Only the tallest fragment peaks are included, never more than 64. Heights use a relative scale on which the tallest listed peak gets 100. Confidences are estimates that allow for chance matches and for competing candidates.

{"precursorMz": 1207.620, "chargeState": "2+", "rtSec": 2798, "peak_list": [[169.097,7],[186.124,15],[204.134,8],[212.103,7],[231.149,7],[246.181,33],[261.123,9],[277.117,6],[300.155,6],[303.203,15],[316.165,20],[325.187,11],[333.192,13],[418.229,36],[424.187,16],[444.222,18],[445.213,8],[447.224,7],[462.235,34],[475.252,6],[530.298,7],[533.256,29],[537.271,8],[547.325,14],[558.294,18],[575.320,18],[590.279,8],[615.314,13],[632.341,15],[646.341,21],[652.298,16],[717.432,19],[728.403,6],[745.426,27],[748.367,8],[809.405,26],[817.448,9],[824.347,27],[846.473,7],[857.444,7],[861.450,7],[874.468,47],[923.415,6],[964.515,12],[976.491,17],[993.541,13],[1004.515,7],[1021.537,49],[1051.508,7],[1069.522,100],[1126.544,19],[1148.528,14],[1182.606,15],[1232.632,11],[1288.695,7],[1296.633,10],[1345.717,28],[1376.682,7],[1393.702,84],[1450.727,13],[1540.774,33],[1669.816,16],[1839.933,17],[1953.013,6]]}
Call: (cam)-KFELGLEFPNLPYYIDGDVK (90%)
Modified residues: carbamidomethylation on the N-terminus; Formula: C115H168N24O33; Calculated monoisotopic mass: 2413.2206 Da; Matched intensity: 82%; Backbone bonds with an ion: 15 of 19; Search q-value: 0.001; From protein: Glutathione S-transferase class-mu 26 kDa isozyme (P08515); Position in protein: 45-64; Measured neutral mass: 2413.225 Da; Stretches of unproven order: P9-N10, P12-Y13, G17-D18, V19-K20
Marked peaks: 186.12 (b1) | 212.10 (int PN) | 246.18 (y2) | 261.12 (int PY) | 277.12 (int FE) | 300.16 (int ELG) | 316.17 (b2-NH3) | 325.19 (int PNL) | 333.19 (b2) | 418.23 (y4) | 424.19 (int PYY) | 444.22 (b3-H2O) | 445.21 (b3-NH3) | 447.22 (int FELG) | 462.24 (b3) | 533.26 (y5) | 537.27 (int LPYY) | 547.33 (a4) | 558.29 (b4-NH3) | 575.32 (b4) | 615.31 (b5-NH3) | 632.34 (b5) | 646.34 (y6) | 652.30 (int PYYID) | 717.43 (a6) | 728.40 (b6-NH3) | 745.43 (b6) | 748.37 (int PNLPYY) | 809.41 (y7) | 846.47 (a7) | 857.44 (b7-NH3) | 874.47 (b7) | 993.54 (a8) | 1004.52 (b8-NH3) | 1021.54 (b8) | 1051.51 (y9-H2O) | 1069.52 (y9) | 1182.61 (y10) | 1232.63 (b10) | 1345.72 (b11) | 1376.68 (y12-NH3) | 1393.70 (y12) | 1540.77 (y13) | 1669.82 (y14) | 1839.93 (y16) | 1953.01 (y17)

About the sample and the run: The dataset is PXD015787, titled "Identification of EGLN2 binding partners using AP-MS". Species sampled: Homo sapiens. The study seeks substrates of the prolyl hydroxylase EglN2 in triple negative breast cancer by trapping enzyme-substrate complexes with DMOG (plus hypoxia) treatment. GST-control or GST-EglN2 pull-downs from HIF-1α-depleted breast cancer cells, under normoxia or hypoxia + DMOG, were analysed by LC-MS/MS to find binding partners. GST pull-down from cell lysates; proteins reduced, alkylated and trypsin-digested overnight; peptides desalted and analysed by nanoLC-MS/MS on Easy nLC 1000 coupled to Q Exactive HF. Sample conditions: material: cell lysate GST pull-down; extract: GST affinity purification, tryptic peptides. Enzymatic digestion was performed using trypsin. Which fragmentation method? HCD.